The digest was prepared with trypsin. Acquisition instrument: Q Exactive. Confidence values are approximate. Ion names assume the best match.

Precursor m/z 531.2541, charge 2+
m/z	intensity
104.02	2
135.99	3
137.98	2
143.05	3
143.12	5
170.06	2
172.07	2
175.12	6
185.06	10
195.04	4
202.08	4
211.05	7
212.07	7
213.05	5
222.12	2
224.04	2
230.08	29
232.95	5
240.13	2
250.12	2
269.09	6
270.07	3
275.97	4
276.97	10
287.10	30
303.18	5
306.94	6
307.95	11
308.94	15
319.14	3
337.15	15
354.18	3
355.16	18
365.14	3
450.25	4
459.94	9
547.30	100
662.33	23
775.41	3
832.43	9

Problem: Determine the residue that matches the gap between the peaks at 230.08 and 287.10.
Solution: The gap is 57.02, which matches glycine (G), residue mass 57.02.

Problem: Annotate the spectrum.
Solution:
172.07 → int(NG)
175.12 → y1
202.08 → a2
212.07 → b2-H2O
213.05 → b2-NH3
230.08 → b2
269.09 → b3-H2O
270.07 → b3-NH3
287.10 → b3
303.18 → y3
450.25 → y4
547.30 → y5
662.33 → y6
775.41 → y7
832.43 → y8

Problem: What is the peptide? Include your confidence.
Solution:
* DNGIDPFGAR - 99%

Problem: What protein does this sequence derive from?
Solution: Lysine--tRNA ligase (lysS, P37477), residues 27 to 36.